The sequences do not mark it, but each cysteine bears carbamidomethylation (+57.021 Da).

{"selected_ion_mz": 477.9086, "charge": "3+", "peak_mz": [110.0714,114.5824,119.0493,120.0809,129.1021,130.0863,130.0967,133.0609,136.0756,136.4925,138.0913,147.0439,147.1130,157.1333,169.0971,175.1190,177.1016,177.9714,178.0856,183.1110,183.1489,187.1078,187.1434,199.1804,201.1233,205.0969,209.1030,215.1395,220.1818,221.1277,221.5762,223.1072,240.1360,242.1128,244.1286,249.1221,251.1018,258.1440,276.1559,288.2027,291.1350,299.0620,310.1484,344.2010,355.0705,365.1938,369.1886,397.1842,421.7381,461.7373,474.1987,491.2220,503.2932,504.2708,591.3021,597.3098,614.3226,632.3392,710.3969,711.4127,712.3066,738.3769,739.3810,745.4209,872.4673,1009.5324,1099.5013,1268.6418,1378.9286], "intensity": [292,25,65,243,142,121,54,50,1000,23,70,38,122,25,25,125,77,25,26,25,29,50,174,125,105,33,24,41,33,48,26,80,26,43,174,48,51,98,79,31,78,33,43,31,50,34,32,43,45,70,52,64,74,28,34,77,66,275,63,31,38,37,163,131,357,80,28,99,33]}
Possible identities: {"YSTAHPALSLDEK": 0.99}
Chemical formula: C63H98N16O22; Theoretical neutral mass: 1430.7042 Da; Precursor mass error: -0.1 ppm; Matched intensity: 46%; Bond coverage: 8 of 12; Source protein: OmpA/MotB domain protein (Fjoh_3950, A5FCV5); Location: 282-294; Protein's organism: Flavobacterium johnsoniae; Measured neutral mass: 1430.704 Da; Order not shown by the fragments: T3-A4, P6-L8, L10-D11
Ions assigned: 147.1130 -> y1, 276.1559 -> y2, 504.2708 -> y4, 591.3021 -> y5, 872.4673 -> y8, 1009.5324 -> y9, 1268.6418 -> y12, 251.1018 -> b2, 129.1021 -> y1-H2O, 130.0863 -> y1-NH3, 258.1440 -> y2-H2O, 223.1072 -> a2, 169.0971 -> int. PA, 183.1110 -> int. LS-H2O, 201.1233 -> int. LS, 209.1030 -> int. AH, 397.1842 -> int. STAH, 110.0714 -> imm. H, 136.0756 -> imm. Y

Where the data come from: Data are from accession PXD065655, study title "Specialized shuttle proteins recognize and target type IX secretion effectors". This one is from Flavobacterium johnsoniae. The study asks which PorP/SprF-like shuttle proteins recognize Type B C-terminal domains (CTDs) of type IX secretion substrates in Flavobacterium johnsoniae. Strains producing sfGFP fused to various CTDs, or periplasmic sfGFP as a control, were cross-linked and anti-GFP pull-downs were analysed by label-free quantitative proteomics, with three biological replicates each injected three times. Recorded for this sample: strain: CJ1827 (streptomycin-resistant derivative of ATCC 17061); material: cell lysate; medium: Casitone Yeast Extract (CYE); extract: anti-GFP co-immunoprecipitation after DSSO cross-linking. Protease used: trypsin. MS used: Q Exactive Plus. Fragment m/z values are singly charged equivalents where a charge could be assigned, and as recorded otherwise.